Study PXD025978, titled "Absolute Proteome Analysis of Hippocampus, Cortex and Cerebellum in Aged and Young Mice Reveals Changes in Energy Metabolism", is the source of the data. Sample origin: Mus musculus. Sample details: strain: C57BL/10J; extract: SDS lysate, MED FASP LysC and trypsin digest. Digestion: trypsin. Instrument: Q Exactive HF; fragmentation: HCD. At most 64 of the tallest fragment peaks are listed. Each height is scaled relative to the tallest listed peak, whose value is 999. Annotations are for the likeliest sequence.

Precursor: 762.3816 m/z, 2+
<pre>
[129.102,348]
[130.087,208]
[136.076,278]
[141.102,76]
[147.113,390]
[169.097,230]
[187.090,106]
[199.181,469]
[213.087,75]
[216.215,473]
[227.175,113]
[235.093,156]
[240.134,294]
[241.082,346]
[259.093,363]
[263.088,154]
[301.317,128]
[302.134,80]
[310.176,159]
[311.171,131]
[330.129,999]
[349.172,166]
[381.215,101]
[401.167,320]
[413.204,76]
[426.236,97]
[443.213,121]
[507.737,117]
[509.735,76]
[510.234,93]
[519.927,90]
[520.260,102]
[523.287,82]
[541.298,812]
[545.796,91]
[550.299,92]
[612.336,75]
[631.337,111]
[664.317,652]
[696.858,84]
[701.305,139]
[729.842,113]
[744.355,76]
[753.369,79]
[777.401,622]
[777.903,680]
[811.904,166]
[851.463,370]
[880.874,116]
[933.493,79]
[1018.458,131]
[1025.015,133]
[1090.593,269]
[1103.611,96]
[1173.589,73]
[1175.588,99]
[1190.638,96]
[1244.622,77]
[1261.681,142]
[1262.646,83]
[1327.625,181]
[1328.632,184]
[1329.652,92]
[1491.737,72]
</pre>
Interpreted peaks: y1+ = 147.113 | y3+ = 349.172 | y8+ = 933.493 | y10+ = 1103.611 | y11+ = 1190.638 | y12+ = 1261.681 | y12++ = 631.337 | y13++ = 696.858 | b2+ = 263.088 | b11+ = 1175.588 | b12+ = 1262.646 | y1-H2O+ = 129.102 | y1-NH3+ = 130.087 | y11-NH3+ = 1173.589 | b12-H2O+ = 1244.622 | a2+ = 235.093 | prec-H2O++ = 753.369
Candidate: MMASGLTERVVSDK
Conf.: confident, 99%
Other contenders: none
Mods: none | Error: +0.2 ppm | Backbone bonds with an ion: 8 of 13 | Source protein: ATP-binding cassette sub-family F member 2 (Abcf2, Q99LE6) | Location: 371-384 | Observed mass: 1522.749 Da